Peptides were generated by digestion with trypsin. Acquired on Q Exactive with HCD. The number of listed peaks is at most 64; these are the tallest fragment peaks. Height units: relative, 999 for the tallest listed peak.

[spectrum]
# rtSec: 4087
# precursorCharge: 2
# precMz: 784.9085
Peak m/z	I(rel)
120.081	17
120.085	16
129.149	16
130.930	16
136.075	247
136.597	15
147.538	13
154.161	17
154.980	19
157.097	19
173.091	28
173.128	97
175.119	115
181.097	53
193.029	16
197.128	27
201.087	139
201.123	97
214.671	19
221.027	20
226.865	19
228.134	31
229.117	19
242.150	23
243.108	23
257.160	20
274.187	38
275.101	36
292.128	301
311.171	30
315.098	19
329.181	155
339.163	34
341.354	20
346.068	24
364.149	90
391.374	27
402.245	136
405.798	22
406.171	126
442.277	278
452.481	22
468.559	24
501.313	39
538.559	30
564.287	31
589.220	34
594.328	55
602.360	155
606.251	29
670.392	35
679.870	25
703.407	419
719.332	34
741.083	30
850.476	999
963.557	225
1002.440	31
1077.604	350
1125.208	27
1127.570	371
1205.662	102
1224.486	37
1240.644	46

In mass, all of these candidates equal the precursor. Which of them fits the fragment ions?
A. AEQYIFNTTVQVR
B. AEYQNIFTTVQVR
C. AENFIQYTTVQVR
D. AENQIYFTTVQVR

B, peptide AEYQNIFTTVQVR.

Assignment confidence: 99%
Marked peaks:
mz,ion
120.081,Imm-F
136.075,Imm-Y
173.091,a2
173.128,TV-CO internal
175.119,y1
201.087,b2
201.123,TV internal
228.134,NI internal
243.108,QN internal
257.160,y2-NH3
274.187,y2
292.128,YQ internal
311.171,TVQ-H2O internal
329.181,TVQ internal
364.149,b3
402.245,y3
406.171,YQN internal
501.313,y4
589.220,b5-NH3
594.328,y10-H2O^2+
602.360,y5
606.251,b5
703.407,y6
719.332,b6
850.476,y7
963.557,y8
1077.604,y9
1205.662,y10